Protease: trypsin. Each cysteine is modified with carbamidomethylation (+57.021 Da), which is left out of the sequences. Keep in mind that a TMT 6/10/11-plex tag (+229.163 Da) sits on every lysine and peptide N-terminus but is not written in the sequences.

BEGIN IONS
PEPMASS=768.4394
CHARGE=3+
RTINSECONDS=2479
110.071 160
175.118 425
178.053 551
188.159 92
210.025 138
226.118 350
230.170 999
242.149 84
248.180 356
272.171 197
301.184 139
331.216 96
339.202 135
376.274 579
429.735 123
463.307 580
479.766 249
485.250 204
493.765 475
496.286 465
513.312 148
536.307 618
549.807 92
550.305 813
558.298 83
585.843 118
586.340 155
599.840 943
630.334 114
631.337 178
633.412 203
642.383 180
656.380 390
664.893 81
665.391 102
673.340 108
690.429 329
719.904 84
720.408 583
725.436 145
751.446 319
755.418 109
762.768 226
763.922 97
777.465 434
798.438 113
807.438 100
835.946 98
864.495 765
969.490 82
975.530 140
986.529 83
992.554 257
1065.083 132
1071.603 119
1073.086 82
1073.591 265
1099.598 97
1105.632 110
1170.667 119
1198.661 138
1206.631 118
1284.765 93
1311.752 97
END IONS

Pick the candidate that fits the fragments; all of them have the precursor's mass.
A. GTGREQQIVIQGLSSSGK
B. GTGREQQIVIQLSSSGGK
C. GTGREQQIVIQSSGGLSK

Chosen: C (GTGREQQIVIQSSGGLSK). Per candidate, the matched b and y ions number 15 for A, 15 for B and 22 for C.

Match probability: 0.99
Annotated peaks: 230.170 -> cleaved tag | 599.840 -> b9(2+) | 550.305 -> b8(2+) | 864.495 -> y7 | 720.408 -> b11(2+) | 463.307 -> y2 | 376.274 -> y1 | 493.765 -> b7(2+) | 777.465 -> y6 | 656.380 -> b10(2+) | 690.429 -> y5 | 992.554 -> y8 | 762.768 -> p-NH3(3+) | 485.250 -> b7-NH3(2+) | 633.412 -> y4 | 975.530 -> y8-NH3 | 301.184 -> b4(2+) | 1198.661 -> b9 | 429.735 -> b6(2+) | 1071.603 -> a8 | 798.438 -> b13-H2O(2+) | 1105.632 -> y9 | 755.418 -> b12-NH3(2+) | 807.438 -> b13(2+) | 835.946 -> b14(2+) | 1311.752 -> b10 | 1099.598 -> b8 | 763.922 -> b12(2+) | 242.149 -> internal QI | 986.529 -> b7 | 969.490 -> b7-NH3